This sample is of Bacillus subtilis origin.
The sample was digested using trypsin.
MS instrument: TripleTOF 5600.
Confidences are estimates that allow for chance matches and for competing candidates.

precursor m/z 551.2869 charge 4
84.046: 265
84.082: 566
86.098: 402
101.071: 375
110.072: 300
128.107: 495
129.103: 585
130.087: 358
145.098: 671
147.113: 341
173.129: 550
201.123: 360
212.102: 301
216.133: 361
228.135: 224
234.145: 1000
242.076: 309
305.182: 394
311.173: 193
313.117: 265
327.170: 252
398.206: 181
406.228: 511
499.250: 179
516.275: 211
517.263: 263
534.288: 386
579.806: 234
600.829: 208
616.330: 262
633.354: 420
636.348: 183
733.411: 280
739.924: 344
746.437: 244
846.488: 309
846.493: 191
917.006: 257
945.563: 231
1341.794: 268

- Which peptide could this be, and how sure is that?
  VTADS[Phospho]GIHARPATVLVQTASK
Match probability: 95%
Other possibilities: nothing close

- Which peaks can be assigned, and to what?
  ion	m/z
Imm-Q-NH3	84.046
Imm-L/I	86.098
Imm-Q	101.071
Imm-H	110.072
y1-H2O	129.103
y1-NH3	130.087
y1	147.113
a2	173.129
b2	201.123
y2-H2O	216.133
int VQ	228.135
y2	234.145
y3	305.182
y4	406.228
y5-H2O	516.275
y5-NH3	517.263
y5	534.288
b12-H3PO4^2	579.806
y6-NH3	616.330
y6	633.354
y14^2	739.924
y7	746.437
y18-H3PO4^2	917.006
y13	1341.794